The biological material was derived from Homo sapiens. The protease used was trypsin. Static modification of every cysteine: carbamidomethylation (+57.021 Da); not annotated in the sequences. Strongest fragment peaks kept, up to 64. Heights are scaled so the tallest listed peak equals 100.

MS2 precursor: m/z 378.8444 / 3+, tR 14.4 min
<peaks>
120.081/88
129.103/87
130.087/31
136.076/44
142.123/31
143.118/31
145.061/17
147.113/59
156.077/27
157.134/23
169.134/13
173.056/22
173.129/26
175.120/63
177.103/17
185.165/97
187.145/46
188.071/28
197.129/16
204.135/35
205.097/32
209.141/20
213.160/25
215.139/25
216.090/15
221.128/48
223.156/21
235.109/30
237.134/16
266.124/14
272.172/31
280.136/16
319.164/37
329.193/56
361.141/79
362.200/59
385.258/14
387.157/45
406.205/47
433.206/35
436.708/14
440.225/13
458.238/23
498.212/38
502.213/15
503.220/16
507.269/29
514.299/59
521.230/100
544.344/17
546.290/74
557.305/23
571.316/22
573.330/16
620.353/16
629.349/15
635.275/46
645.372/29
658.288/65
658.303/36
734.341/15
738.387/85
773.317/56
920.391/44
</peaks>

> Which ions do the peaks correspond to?
175.12: y1; 406.21: y4; 521.23: y5; 658.29: y6; 773.32: y7; 387.16: y7++; 920.39: y8; 215.14: b2; 362.20: b3; 503.22: y5-H2O; 502.21: y9-H2O++; 197.13: b2-H2O; 187.15: a2; 120.08: imm F

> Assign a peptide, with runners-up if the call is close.
1) LTFN[Deamidated]HDGSSR, probability 99%

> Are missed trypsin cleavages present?
No missed sites.

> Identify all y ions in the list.
y1, y4, y5, y6, y7 and y8.

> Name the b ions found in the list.
b2 and b3.